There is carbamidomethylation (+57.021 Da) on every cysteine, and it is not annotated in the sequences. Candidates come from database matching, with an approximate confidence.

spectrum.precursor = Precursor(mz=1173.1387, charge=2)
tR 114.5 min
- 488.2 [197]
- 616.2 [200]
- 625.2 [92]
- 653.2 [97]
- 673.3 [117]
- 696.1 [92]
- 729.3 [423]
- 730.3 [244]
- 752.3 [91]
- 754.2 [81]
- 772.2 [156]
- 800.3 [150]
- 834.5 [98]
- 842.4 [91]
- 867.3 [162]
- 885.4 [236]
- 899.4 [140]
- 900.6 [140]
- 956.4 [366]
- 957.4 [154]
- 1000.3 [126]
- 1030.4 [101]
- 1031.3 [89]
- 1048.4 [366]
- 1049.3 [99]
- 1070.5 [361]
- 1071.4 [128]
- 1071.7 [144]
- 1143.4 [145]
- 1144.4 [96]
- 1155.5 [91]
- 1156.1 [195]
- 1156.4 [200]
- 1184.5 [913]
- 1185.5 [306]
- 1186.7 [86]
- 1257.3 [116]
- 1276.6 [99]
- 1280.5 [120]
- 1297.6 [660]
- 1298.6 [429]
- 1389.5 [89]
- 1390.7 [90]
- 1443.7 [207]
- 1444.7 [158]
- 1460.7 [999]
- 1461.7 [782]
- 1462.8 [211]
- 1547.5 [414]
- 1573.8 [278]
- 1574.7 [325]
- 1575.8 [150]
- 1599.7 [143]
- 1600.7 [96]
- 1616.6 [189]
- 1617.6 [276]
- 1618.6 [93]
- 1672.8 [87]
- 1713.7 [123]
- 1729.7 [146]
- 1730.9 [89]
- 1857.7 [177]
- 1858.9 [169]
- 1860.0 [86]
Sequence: VDTLDEVIYLNNGGILQTVLR (confidence 0.99)
Modified residues: none; Formula: C104H173N27O34; Calculated monoisotopic mass: 2344.2638 Da; Cleavages seen: 12 of 20; Order taken from the database: V1-E6, T18-R21
Labelled peaks: 488.2 (y(4)+), 616.2 (y(5)+), 673.3 (b(6)+), 729.3 (y(6)+), 730.3 (y(6)+ isotope), 754.2 (b(7)-H2O+), 772.2 (b(7)+), 842.4 (y(7)+), 867.3 (b(8)-H2O+), 885.4 (b(8)+), 899.4 (y(8)+), 956.4 (y(9)+), 957.4 (y(9)+ isotope), 1030.4 (b(9)-H2O+), 1048.4 (b(9)+), 1049.3 (b(9)+ isotope), 1070.5 (y(10)+), 1071.4 (y(10)+ isotope), 1143.4 (b(10)-H2O+), 1144.4 (b(10)-H2O+ isotope), 1184.5 (y(11)+), 1185.5 (y(11)+ isotope), 1280.5 (y(12)-NH3+), 1297.6 (y(12)+), 1298.6 (y(12)+ isotope), 1389.5 (b(12)+), 1443.7 (y(13)-NH3+), 1444.7 (y(13)-NH3+ isotope), 1460.7 (y(13)+), 1461.7 (y(13)+ isotope), 1573.8 (y(14)+), 1574.7 (y(14)+ isotope), 1599.7 (b(15)-NH3+), 1600.7 (b(15)-NH3+ isotope), 1616.6 (b(15)+), 1672.8 (y(15)+), 1729.7 (b(16)+), 1730.9 (b(16)+ isotope), 1857.7 (b(17)+), 1858.9 (b(17)+ isotope)

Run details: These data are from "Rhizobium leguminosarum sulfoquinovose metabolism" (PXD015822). Sample organism: Rhizobium cf. leguminosarum. Sample conditions: material: whole cell lysate; treatment: sulfoquinovose. Digestion: trypsin. MS/MS on LTQ Orbitrap Elite, fragmentation by CID. Fragments were measured at unit resolution, so match them within 0.5 m/z.